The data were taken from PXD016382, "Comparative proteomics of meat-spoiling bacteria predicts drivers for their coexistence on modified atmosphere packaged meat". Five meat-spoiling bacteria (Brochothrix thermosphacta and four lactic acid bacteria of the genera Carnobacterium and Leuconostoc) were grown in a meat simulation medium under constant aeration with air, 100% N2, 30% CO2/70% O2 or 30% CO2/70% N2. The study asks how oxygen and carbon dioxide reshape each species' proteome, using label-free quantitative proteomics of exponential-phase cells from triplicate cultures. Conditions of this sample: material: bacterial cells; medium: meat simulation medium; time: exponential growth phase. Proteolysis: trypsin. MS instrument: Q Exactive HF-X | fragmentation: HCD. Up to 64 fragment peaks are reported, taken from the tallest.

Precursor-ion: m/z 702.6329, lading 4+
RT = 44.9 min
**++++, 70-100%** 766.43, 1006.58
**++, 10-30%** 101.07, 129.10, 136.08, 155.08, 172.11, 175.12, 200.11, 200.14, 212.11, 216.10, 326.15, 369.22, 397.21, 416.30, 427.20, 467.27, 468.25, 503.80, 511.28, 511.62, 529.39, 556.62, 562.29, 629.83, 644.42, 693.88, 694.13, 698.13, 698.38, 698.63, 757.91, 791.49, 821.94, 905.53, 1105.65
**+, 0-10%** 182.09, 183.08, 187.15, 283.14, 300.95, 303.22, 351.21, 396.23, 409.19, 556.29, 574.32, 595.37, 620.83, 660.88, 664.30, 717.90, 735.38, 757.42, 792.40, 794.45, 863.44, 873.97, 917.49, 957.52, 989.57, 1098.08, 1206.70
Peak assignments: 175.12 = y1 +R, 303.22 = y2 +K, 416.30 = y3 +L, 529.39 = y4 +I, 644.42 = y5 +D, 791.49 = y6 +F, 905.53 = y7 +N, 1006.58 = y8 +T, 503.80 = y8++, 1105.65 = y9 +V, 369.22 = y9+++, 1206.70 = y10 +T, 660.88 = y11++ +N, 717.90 = y12++ +N, 766.43 = y13++ +P, 511.28 = y13+++, 873.97 = y15++ +SQ, 917.49 = y16++ +S, 1098.08 = y19++ +PTY, 200.11 = b2 +QA, 200.14 = y3-NH3++, 757.42 = y13-H2O++, 757.91 = y13-NH3++, 821.94 = y14-NH3++, 182.09 = b2-H2O, 183.08 = b2-NH3, 283.14 = b3-H2O, 397.21 = b4-NH3, 467.27 = b5-H2O, 468.25 = b5-NH3, 595.37 = b6-H2O, 794.45 = b8-NH3, 957.52 = b9-NH3, 629.83 = b12-H2O++, 735.38 = b14-H2O++, 792.40 = b15-H2O++, 101.07 = a1, 172.11 = a2, 698.13 = parent-H2O++++, 698.38 = parent-NH3++++, 212.11 = internal-PN, 216.10 = internal-SQ, 326.15 = internal-PNN, 427.20 = internal-SQPN, 664.30 = internal-PTYSSQ, 136.08 = immonium Y, 511.62 = y13+++ isotope, 698.63 = parent-NH3++++ isotope
Best hit: QATIAKPTYSSQPNNTVTNFDILKR (confidence 99%)
Share of listed intensity explained: 83%
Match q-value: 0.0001
Measured neutral mass: 2806.502 Da